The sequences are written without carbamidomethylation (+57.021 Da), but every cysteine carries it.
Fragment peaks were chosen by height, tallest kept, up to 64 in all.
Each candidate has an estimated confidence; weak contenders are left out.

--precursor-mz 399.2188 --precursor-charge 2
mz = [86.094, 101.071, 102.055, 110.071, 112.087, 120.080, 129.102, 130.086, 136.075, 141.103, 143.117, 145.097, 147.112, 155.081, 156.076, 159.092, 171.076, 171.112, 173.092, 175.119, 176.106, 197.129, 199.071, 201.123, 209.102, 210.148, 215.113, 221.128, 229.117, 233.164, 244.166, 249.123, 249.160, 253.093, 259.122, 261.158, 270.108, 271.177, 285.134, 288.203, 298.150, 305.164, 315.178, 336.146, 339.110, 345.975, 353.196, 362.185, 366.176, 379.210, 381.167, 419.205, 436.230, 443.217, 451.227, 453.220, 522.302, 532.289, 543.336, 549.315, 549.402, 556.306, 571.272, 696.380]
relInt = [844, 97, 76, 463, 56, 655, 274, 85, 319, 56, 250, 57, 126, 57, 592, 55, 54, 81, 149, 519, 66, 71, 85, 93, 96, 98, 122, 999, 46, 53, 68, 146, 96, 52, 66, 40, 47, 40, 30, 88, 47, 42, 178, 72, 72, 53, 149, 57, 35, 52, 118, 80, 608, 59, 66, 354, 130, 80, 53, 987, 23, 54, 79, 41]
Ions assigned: {"y1 +R": 175.12, "y3 +FG": 379.21, "y4 +G": 436.23, "y5 +L": 549.32, "y6 +F": 696.38, "b2 +TF": 249.12, "y2-NH3": 215.11, "y3-NH3": 362.19, "y4-NH3": 419.21, "y5-NH3": 532.29, "a2": 221.13, "int LG-CO": 143.12, "int LG": 171.11, "int FL-CO": 233.16, "int FL": 261.16, "imm R-NH3": 112.09, "imm F": 120.08}
Assignment: TFLGFGR [0.98]
Modified residues: none | Error: -0.2 ppm | Matched intensity: 45% | Bonds covered: 5 of 6 | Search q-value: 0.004 | From protein: ubiquitinyl hydrolase 1 (g.38143, A0A1B6GEU8) | Residues: 49-55 | Neutral mass: 796.423 Da

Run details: The sample: organism: Cuerna striata; material: spermatostyles (pooled from several males); extract: SDS-PAGE gel slice, in-gel tryptic digest; fraction: gel slice 3. Digested with trypsin. The instrument used was Orbitrap Fusion Lumos.